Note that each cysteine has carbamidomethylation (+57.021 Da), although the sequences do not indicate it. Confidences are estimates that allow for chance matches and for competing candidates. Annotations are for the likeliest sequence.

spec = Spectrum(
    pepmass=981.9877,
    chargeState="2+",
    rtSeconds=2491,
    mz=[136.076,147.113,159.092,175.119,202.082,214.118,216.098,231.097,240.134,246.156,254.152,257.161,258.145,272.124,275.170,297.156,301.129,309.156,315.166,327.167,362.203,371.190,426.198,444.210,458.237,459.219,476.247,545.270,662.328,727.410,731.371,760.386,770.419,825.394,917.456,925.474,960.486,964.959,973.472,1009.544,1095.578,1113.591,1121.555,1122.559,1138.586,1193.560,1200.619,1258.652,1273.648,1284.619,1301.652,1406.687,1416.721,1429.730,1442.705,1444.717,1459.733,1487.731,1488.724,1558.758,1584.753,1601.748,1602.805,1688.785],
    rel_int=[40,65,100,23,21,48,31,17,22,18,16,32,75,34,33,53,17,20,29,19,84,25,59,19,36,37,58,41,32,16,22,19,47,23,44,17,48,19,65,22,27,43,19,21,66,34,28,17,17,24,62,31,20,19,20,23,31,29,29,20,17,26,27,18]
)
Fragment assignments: 147.11 = y1 +K | 275.17 = y2 +Q | 362.20 = y3 +S | 476.25 = y4 +N | 662.33 = y5 +W | 825.39 = y6 +Y | 1193.56 = y10 | 1406.69 = y12 +GR | 760.39 = y13^2 +L | 214.12 = b2 +(carb)-AV | 315.17 = b3 +T | 444.21 = b4 +E | 770.42 = b7 +LGR | 1009.54 = b10 +PAA | 1138.59 = b11 +E | 1301.65 = b12 +Y | 1487.73 = b13 +W | 257.16 = y2-18 | 258.15 = y2-17 | 458.24 = y4-18 | 459.22 = y4-17 | 297.16 = b3-18 | 426.20 = b4-18 | 1121.56 = b11-17 | 1284.62 = b12-17 | 1584.75 = b14-17 | 1273.65 = a12 | 1459.73 = a13 | 973.47 = precursor-17^2 | 202.08 = int NS | 216.10 = int SQ | 231.10 = int TE | 240.13 = int PAA | 272.12 = int AAE | 301.13 = int WN | 136.08 = imm Y | 159.09 = imm W | 1122.56 = b11-17 13C | 1488.72 = b13 13C
Likeliest peptide: (carb)-AVTELGRPAAEYWNSQK
Reliability: secure, 99%
Mods: carbamylation on the N-terminus; Formula: C86H131N25O28; Calculated monoisotopic mass: 1961.9595 Da; Share of listed intensity explained: 71%; Cleavages seen: 12 of 16; Protein: HLA class II histocompatibility antigen, DP beta 1 chain (HLA-DPB1, P04440); Residues: 76-92; Order not shown by the fragments: A1-V2, G6-R7, P8-A10

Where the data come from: The sample derives from Homo sapiens. Pilot study comparing proteomics quantification strategies (label-free, tandem mass tag labelling and data-independent acquisition) on lung squamous cell carcinomas and adjacent lung tissues. This dataset is the label-free arm: four tumour and four adjacent non-tumour tissue samples, each split into 12 basic reversed-phase fractions and injected in duplicate. Sample conditions: material: lung tissue; clinical group: lung squamous cell carcinoma tumor; method: label-free LC-MS/MS, Q Exactive, basic reversed-phase fractionation; fraction: bRPLC fraction 12. Peptides were generated by digestion with trypsin. Fragmentation technique: HCD.